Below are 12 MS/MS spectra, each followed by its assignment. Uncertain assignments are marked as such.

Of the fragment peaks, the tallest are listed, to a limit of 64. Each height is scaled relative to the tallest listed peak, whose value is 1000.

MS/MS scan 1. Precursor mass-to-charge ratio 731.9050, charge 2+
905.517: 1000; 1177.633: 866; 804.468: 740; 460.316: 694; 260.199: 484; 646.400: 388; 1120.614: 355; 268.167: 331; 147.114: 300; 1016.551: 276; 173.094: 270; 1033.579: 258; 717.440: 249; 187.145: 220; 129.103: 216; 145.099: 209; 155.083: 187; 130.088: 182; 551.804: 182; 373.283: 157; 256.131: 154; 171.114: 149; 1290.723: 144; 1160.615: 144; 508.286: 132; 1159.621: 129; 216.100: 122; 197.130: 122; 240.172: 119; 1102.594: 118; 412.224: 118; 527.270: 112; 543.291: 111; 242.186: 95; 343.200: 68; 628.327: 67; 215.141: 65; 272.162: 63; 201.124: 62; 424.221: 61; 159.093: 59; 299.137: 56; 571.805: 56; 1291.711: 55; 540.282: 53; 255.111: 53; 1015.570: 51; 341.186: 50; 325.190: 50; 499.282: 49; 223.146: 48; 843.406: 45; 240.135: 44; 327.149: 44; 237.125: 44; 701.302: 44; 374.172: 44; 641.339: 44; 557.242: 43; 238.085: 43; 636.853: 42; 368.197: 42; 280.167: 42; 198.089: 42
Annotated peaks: y8 = 905.517, y11 = 1177.633, y7 = 804.468, y4 = 460.316, y2 = 260.199, y5 = 646.400, y10 = 1120.614, b3-H2O = 268.167, y1 = 147.114, y9-NH3 = 1016.551, b2 = 173.094, y9 = 1033.579, y6 = 717.440, internal TL-CO = 187.145, y1-H2O = 129.103, a2 = 145.099, b2-H2O = 155.083, y1-NH3 = 130.088, y10-H2O(2+) = 551.804, y3 = 373.283, internal LG = 171.114, y12 = 1290.723, y11-NH3 = 1160.615, y9-H2O(2+) = 508.286, y11-H2O = 1159.621, internal SQ = 216.100, internal TL-H2O = 197.130, y10-H2O = 1102.594, b5-H2O = 412.224, y2-H2O = 242.186, b4 = 343.200, internal TL = 215.141, internal TLG = 272.162, internal SI = 201.124, imm. W = 159.093, b6-H2O = 540.282, y9-H2O = 1015.570, b4-H2O = 325.190, internal GSQT = 374.172, b7-H2O = 641.339, y12-H2O(2+) = 636.853, internal SQ-H2O = 198.089
Match: ATLGSQTSAWSILK (99%)
Formula: C65H107N17O21 | Observed mass: 1461.795 Da

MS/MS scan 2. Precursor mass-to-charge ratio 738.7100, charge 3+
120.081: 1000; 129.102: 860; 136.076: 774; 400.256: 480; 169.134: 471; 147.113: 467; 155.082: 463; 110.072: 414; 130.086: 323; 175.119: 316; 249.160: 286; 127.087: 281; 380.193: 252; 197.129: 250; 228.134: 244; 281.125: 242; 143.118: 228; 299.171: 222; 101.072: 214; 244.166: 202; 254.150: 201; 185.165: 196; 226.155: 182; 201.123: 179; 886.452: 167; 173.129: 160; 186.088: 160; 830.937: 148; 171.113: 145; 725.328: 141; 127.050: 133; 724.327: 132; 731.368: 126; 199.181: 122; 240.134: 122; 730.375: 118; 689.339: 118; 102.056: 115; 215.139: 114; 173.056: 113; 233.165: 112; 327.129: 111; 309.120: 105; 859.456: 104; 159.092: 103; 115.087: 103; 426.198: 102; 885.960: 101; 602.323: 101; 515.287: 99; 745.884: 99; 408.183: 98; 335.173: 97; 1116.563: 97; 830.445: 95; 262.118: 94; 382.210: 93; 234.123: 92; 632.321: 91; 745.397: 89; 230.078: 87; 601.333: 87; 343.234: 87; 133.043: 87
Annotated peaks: imm. F = 120.081, y1-H2O = 129.102, y4 = 400.256, y1 = 147.113, y1-NH3 = 130.086, internal QGI = 299.171, imm. Q = 101.072, internal GPV = 254.150, y16-NH3(2+) = 886.452, y15(2+) = 830.937, y7 = 731.368, y12(2+) = 689.339, imm. E = 102.056, b2 = 173.056, b4 = 327.129, b4-H2O = 309.120, y8 = 859.456, b5 = 426.198, y16-H2O(2+) = 885.960, y6 = 602.323, y5 = 515.287, y13(2+) = 745.884, b5-H2O = 408.183, y10 = 1116.563, internal GPVQ = 382.210, y11(2+) = 632.321, b3 = 230.078, y3 = 343.234
Match: GDGPVQGIINFEQKESN[+0.9840]GPVK (90%)
Formula: C96H152N26O34 | Observed mass: 2213.108 Da

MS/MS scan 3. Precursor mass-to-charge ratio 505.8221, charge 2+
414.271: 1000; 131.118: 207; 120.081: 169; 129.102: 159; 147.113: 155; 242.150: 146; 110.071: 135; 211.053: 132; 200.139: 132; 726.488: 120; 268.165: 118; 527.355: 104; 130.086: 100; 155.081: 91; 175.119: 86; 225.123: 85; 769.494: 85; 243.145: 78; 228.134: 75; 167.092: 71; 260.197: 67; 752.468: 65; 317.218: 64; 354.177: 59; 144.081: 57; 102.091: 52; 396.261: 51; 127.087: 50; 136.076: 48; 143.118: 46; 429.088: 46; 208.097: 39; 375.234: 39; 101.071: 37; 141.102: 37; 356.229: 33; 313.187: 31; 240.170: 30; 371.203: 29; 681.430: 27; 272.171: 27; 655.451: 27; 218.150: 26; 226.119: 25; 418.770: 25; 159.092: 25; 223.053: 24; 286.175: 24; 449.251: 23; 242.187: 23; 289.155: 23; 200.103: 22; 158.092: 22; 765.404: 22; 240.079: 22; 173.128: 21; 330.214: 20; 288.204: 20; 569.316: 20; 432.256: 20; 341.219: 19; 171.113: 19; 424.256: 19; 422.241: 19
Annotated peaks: y4 = 414.271, a1 = 129.102, y1 = 147.113, y7 = 726.488, internal IPG = 268.165, y5 = 527.355, y1-NH3 = 130.086, y2 = 260.197, y3 = 317.218, y4-H2O = 396.261, imm. Q = 101.071, y6 = 655.451, y2-H2O = 242.187, b8-NH3(2+) = 424.256
Match: [+43.0058]-IQAKIPGLK (65%); IQAK[+43.0058]IPGLK (35%)
The peaks do not settle the modification site.
Observed mass: 1009.630 Da

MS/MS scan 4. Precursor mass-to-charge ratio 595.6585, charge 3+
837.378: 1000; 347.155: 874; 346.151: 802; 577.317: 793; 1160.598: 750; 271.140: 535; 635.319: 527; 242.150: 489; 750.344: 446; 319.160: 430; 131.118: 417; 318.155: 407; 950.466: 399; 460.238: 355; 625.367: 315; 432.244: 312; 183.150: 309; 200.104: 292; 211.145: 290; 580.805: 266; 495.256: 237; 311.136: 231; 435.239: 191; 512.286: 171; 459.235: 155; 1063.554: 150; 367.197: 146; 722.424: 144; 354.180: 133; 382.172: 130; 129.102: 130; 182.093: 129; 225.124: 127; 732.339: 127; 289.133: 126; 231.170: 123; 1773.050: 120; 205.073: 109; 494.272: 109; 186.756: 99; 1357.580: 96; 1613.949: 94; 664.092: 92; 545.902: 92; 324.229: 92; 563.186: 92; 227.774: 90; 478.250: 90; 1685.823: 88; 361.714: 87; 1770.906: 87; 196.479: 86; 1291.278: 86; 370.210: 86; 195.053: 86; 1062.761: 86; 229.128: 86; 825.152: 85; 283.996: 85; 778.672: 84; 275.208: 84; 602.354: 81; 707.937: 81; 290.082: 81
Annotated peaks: y7 = 837.378, y10 = 1160.598, internal QAA = 271.140, y5 = 635.319, b2 = 242.150, y6 = 750.344, y8 = 950.466, b6 = 625.367, y10(2+) = 580.805, b5-NH3 = 495.256, y3 = 435.239, b5 = 512.286, y9 = 1063.554, b7 = 722.424, y1-H2O = 129.102, b2-NH3 = 225.124, y6-H2O = 732.339, b5-H2O = 494.272, internal LPL = 324.229, b3 = 370.210, y2 = 275.208
Match: LQQAALPLLSN[+0.9840]AEC[+57.0215]KK (99%)
Formula: C77H133N21O25S | Observed mass: 1783.954 Da

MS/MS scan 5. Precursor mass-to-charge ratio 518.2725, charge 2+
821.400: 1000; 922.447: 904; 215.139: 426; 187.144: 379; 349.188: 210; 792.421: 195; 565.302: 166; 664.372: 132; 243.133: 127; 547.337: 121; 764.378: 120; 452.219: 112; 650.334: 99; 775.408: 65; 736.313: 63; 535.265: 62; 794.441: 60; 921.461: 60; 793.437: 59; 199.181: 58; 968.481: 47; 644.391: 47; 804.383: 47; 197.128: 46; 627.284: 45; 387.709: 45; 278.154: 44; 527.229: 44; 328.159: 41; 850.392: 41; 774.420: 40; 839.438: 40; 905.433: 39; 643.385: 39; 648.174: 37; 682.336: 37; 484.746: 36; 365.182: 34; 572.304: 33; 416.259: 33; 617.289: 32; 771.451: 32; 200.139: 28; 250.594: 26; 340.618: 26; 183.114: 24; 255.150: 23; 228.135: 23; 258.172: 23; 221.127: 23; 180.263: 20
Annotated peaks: a2 = 215.139, y7 = 792.421, y5 = 565.302, y6 = 664.372, b2 = 243.133, y4 = 452.219, y7-NH3 = 775.408, y8 = 921.461, y7-H2O(2+) = 387.709, y2 = 278.154, y7-H2O = 774.420, y3 = 365.182
Match: LEQVLSSMK selected as M+1 (65%); LEQ[+0.9840]VLSSMK (25%)
The extra dalton could be deamidation or an isotope peak.
Observed mass: 1034.530 Da (M+1 peak)
Apparently also in the isolation window: ITGNMGLAMK (2+), giving y3 = 349.188, y6 = 650.334, y7 = 764.378, y8 = 821.400, y9 = 922.447

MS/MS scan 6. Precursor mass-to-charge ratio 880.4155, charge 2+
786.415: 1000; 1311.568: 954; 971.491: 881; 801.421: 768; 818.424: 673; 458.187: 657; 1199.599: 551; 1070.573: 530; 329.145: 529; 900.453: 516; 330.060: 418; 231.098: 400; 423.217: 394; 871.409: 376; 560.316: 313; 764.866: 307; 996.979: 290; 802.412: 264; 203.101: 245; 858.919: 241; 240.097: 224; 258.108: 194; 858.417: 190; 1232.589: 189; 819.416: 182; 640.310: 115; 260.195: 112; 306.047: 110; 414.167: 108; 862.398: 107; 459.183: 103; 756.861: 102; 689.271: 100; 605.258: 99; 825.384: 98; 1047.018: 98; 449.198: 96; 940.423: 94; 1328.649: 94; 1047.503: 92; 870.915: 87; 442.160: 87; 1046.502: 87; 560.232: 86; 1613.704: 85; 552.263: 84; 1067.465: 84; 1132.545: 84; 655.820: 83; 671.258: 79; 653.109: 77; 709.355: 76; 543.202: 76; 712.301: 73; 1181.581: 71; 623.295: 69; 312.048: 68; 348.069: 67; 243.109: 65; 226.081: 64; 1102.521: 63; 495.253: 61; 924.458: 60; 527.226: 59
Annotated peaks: y6 = 786.415, y8 = 971.491, y10 = 1199.599, y9 = 1070.573, y7 = 900.453, b2 = 231.098, precursor-NH3(2+) = 871.409, y4 = 560.316, y13(2+) = 764.866, a2 = 203.101, internal QE-H2O = 240.097, internal QE = 258.108, internal PEHYI = 640.310, y2 = 260.195, b4-H2O = 414.167, internal ESNQ = 459.183, b6 = 689.271, precursor-H2O(2+) = 870.915, b5 = 560.232, y11-NH3(2+) = 655.820, b6-H2O = 671.258, b5-NH3 = 543.202, y10-H2O = 1181.581, internal NQ = 243.109, internal PEHY = 527.226
Match: TESNQEVANPEHYIK selected as M+1 (90%)
Formula: C75H115N21O28 | Observed mass: 1758.816 Da (M+1 peak)

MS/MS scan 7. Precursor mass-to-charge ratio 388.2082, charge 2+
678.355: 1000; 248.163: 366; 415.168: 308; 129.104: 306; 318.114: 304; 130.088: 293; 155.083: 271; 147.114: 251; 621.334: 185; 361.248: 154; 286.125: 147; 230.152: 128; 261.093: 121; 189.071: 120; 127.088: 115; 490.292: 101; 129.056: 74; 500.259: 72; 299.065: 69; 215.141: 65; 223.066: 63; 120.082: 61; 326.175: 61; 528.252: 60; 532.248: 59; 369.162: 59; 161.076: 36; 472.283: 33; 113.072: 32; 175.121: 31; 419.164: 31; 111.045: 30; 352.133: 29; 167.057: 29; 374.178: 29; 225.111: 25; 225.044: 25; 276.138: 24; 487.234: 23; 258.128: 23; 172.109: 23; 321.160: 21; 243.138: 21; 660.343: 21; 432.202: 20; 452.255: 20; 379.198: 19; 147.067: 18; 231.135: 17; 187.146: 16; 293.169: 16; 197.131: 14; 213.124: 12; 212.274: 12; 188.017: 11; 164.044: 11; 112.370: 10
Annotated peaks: y6 = 678.355, y2 = 248.163, b4 = 415.168, y1-H2O = 129.104, internal GME = 318.114, y1-NH3 = 130.088, b2 = 155.083, y1 = 147.114, y5 = 621.334, y3 = 361.248, b3 = 286.125, y2-H2O = 230.152, internal ME = 261.093, internal GM = 189.071, a2 = 127.088, y4 = 490.292, a5 = 500.259, internal IT = 215.141, b5 = 528.252, internal GM-CO = 161.076, y4-H2O = 472.283, internal MEI = 374.178, a3 = 258.128, internal EI = 243.138, y6-H2O = 660.343, precursor-H2O(2+) = 379.198, y2-NH3 = 231.135, internal IT-CO = 187.146, internal IT-H2O = 197.131
Match: PGMEITK (99%)
Formula: C33H58N8O11S | Observed mass: 774.402 Da

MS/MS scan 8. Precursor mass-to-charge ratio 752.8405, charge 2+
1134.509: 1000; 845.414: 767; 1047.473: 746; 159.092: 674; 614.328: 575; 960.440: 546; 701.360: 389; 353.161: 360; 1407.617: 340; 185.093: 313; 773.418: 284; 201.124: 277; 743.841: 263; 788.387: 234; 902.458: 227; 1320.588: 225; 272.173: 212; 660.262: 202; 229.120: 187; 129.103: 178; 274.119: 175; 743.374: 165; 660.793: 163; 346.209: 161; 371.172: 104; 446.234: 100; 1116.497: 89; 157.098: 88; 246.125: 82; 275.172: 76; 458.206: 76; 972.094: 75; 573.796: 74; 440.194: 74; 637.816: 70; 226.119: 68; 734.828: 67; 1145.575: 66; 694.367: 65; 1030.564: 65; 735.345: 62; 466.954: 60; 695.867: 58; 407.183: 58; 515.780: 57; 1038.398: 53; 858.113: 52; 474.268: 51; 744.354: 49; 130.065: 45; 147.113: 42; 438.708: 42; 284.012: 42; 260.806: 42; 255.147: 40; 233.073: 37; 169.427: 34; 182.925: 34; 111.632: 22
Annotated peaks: y12 = 1134.509, y9 = 845.414, y11 = 1047.473, imm. W = 159.092, y6 = 614.328, y10 = 960.440, y7 = 701.360, b3-H2O = 353.161, y14 = 1407.617, b2 = 185.093, precursor-H2O(2+) = 743.841, y8 = 788.387, y13 = 1320.588, y2 = 272.173, b6 = 660.262, internal SW = 274.119, y13(2+) = 660.793, b3 = 371.172, y4 = 446.234, y12-H2O = 1116.497, a2 = 157.098, internal SW-CO = 246.125, b4 = 458.206, b4-H2O = 440.194, y2-NH3 = 255.147
Match: PSWSSDGSSPASSPR (99%)
Formula: C62H93N19O25 | Observed mass: 1503.666 Da

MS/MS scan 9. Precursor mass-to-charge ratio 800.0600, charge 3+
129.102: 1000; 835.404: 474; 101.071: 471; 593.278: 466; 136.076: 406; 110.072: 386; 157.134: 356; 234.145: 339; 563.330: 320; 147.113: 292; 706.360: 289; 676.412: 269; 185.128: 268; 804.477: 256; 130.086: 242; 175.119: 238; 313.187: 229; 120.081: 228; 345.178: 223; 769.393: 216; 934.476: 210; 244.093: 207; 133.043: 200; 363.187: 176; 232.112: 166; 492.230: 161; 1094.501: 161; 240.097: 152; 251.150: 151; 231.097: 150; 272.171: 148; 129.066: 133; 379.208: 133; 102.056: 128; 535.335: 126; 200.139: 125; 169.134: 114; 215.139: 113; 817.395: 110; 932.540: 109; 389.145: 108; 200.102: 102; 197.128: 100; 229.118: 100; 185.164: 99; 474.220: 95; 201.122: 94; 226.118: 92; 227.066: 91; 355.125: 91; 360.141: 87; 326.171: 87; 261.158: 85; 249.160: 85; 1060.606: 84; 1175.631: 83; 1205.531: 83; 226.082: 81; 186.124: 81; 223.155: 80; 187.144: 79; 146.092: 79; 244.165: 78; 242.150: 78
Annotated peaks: y1-H2O = 129.102, y7 = 835.404, imm. Q = 101.071, y5 = 593.278, imm. H = 110.072, a2 = 157.134, y2 = 234.145, b5 = 563.330, y1 = 147.113, y6 = 706.360, b6 = 676.412, b2 = 185.128, b7 = 804.477, y1-NH3 = 130.086, b3 = 313.187, y3-H2O = 345.178, y8 = 934.476, internal QD = 244.093, imm. C(cam) = 133.043, y3 = 363.187, y4 = 492.230, y9 = 1094.501, internal IH = 251.150, internal TE = 231.097, internal QIH = 379.208, imm. E = 102.056, a5 = 535.335, internal IT = 215.139, y7-H2O = 817.395, internal AQ = 200.102, internal IT-H2O = 197.128, internal VE = 229.118, y4-H2O = 474.220, internal VE-CO = 201.122, internal TEE = 360.141, y10-NH3 = 1205.531, internal IH-CO = 223.155, internal IT-CO = 187.144, internal QI = 242.150
Match: LAQIHIQQQDQC[+57.0215]VEITEESK selected as M+1 (80%); LAQIHIQQQDQ[+0.9840]C[+57.0215]VEITEESK (5%)
The extra dalton could be deamidation or an isotope peak.
Observed mass: 2397.158 Da (M+1 peak)

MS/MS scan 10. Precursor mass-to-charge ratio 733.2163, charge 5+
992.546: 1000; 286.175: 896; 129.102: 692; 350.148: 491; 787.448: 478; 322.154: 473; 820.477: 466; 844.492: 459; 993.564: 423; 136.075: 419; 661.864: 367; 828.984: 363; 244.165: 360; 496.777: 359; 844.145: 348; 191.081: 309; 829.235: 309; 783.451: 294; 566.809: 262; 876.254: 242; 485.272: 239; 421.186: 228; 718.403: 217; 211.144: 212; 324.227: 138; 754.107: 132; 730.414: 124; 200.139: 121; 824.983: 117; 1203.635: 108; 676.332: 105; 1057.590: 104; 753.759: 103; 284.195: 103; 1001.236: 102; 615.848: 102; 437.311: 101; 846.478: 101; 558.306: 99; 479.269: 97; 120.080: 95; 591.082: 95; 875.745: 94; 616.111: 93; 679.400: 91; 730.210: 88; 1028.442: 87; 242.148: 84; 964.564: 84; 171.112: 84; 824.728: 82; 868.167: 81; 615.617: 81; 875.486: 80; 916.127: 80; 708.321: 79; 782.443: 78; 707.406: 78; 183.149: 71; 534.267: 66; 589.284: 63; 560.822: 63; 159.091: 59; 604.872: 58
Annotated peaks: y11 = 992.546, internal LAT = 286.175, y1-H2O = 129.102, b2 = 350.148, y23(3+) = 787.448, a2 = 322.154, y24(3+) = 820.477, b18(2+) = 993.564, imm. Y = 136.075, y14(2+) = 661.864, y11(2+) = 496.777, y25(3+) = 844.145, b10(2+) = 566.809, y5 = 485.272, b3 = 421.186, y15(2+) = 718.403, internal AK = 200.139, b11 = 1203.635, b19(2+) = 1057.590, y22(3+) = 753.759, b7 = 846.478, b10-NH3(2+) = 558.306, y15(3+) = 479.269, internal QI = 242.148, internal AV = 171.112, b4 = 534.267, y12(2+) = 560.822, imm. W = 159.091
Match: YWAIKLATNAAVTVLRVDQIIMAKPAGGPKPPSGK (90%)
Formula: C168H277N45O44S | Observed mass: 3661.045 Da

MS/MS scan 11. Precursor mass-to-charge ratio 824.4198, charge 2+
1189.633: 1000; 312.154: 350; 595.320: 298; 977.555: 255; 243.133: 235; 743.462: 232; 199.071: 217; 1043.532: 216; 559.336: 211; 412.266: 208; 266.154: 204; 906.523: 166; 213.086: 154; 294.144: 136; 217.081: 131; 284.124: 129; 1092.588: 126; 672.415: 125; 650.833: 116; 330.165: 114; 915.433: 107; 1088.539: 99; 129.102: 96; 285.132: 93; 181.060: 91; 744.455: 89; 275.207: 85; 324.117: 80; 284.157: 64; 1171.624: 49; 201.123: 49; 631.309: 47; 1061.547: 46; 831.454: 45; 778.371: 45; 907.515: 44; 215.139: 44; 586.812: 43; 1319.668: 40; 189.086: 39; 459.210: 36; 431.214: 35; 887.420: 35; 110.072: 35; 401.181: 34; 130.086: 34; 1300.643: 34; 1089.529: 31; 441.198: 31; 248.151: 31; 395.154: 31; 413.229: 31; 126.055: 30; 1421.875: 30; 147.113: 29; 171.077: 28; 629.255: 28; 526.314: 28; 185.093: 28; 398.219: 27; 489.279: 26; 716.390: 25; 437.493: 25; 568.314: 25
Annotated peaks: y10 = 1189.633, b3-H2O = 312.154, y10(2+) = 595.320, y8 = 977.555, internal LE = 243.133, y6 = 743.462, b2-H2O = 199.071, y4 = 559.336, y3 = 412.266, y7 = 906.523, internal PD = 213.086, b2 = 217.081, internal PDA = 284.124, y9 = 1092.588, y5 = 672.415, y11-H2O(2+) = 650.833, b3 = 330.165, y1-H2O = 129.102, internal FH = 285.132, y2 = 275.207, y10-H2O = 1171.624, internal SL = 201.123, internal PDAYAL = 631.309, internal LE-CO = 215.139, y10-NH3(2+) = 586.812, a2 = 189.086, b4 = 459.210, a4 = 431.214, imm. H = 110.072, y1-NH3 = 130.086, y11-H2O = 1300.643, b10 = 1089.529, b4-H2O = 441.198, internal FHK = 413.229, y1 = 147.113, internal LFHK = 526.314, internal PD-CO = 185.093, internal LFH = 398.219, y8(2+) = 489.279, y12(2+) = 716.390
Match: ESLEPDAYALFHKK (99%)
Formula: C76H114N18O23 | Observed mass: 1646.825 Da

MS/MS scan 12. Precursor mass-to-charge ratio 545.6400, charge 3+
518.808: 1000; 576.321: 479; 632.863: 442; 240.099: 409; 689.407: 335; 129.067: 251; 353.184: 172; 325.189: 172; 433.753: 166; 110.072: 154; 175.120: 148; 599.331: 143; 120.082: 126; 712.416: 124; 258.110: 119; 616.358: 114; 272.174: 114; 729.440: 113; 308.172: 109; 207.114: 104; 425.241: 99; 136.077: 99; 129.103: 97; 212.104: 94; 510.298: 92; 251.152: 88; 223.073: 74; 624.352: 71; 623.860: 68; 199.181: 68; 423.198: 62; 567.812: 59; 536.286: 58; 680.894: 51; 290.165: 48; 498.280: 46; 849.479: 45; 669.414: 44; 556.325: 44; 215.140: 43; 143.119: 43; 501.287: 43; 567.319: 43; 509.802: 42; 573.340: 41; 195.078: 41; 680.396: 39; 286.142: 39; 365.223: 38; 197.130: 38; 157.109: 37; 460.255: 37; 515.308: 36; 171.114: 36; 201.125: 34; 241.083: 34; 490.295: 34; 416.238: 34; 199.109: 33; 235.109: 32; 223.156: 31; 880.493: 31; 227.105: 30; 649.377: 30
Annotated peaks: y9(2+) = 518.808, y10(2+) = 576.321, y11(2+) = 632.863, b2-H2O = 240.099, y12(2+) = 689.407, b3-H2O = 353.184, y7(2+) = 433.753, imm. H = 110.072, y1 = 175.120, y5-NH3 = 599.331, y6-NH3 = 712.416, b2 = 258.110, y5 = 616.358, y2 = 272.174, y6 = 729.440, internal GLH = 308.172, y7-NH3(2+) = 425.241, y9-NH3(2+) = 510.298, internal LH = 251.152, y11-NH3(2+) = 624.352, y11-H2O(2+) = 623.860, internal DGLH = 423.198, y10-NH3(2+) = 567.812, y12-NH3(2+) = 680.894, y4-NH3 = 498.280, y7-NH3 = 849.479, internal LT = 215.140, internal GL-CO = 143.119, y10-H2O(2+) = 567.319, y9-H2O(2+) = 509.802, y12-H2O(2+) = 680.396, internal LDG = 286.142, y6(2+) = 365.223, internal LT-H2O = 197.130, y1-H2O = 157.109, y4 = 515.308, internal GL = 171.114, b2-NH3 = 241.083, y8(2+) = 490.295, internal LH-CO = 223.156
Match: Q[+0.9840]QILDGLHLTSRPR (70%); QQ[+0.9840]ILDGLHLTSRPR (25%)
The peaks do not settle the modification site.
Observed mass: 1633.898 Da

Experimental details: Origin (species): Homo sapiens. Digest: trypsin. Peptide fragmentation: HCD.